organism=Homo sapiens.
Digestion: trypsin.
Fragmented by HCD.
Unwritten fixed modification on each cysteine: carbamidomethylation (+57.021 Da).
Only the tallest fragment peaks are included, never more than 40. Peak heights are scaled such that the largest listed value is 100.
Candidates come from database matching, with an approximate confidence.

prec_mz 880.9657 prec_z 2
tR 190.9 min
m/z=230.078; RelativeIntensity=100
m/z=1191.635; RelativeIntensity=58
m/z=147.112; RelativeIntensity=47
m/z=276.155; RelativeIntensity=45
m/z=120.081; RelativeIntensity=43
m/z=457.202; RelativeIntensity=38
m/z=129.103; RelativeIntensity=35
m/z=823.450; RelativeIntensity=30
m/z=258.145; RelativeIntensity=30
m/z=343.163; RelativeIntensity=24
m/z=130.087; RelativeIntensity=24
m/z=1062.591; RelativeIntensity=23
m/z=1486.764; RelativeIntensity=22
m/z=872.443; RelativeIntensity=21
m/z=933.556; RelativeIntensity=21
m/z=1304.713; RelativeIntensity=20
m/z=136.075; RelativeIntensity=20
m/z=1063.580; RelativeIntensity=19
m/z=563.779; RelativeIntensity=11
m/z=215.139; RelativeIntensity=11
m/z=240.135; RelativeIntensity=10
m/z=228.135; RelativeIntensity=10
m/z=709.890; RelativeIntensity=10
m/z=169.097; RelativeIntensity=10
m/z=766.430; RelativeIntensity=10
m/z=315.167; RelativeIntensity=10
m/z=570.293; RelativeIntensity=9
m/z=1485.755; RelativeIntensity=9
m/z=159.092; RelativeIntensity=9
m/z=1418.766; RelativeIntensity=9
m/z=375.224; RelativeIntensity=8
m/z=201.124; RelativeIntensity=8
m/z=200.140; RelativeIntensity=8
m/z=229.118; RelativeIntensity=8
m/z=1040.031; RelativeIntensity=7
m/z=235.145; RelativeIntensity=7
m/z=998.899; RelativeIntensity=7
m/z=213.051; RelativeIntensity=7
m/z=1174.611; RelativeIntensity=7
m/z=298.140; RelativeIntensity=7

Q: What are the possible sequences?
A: DNINIEEAARFLVEK - very high, 99%

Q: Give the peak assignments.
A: immonium F 120.08 | y1-H2O 129.10 | y1-NH3 130.09 | y1 147.11 | internal NI-CO 200.14 | internal VE-CO 201.12 | b2-NH3 213.05 | internal NI 228.14 | internal VE 229.12 | b2 230.08 | y2-H2O 258.15 | y2 276.16 | a3 315.17 | b3 343.16 | y3 375.22 | b4 457.20 | b10^2 563.78 | b5 570.29 | y12^2 709.89 | y13^2 766.43 | y14^2 823.45 | precursor-NH3^2 872.44 | y8 933.56 | y9 1062.59 | y10-NH3 1174.61 | y10 1191.64 | y11 1304.71 | y12 1418.77 | b13 1485.76

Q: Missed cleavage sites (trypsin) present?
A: It contains 1, located after R10.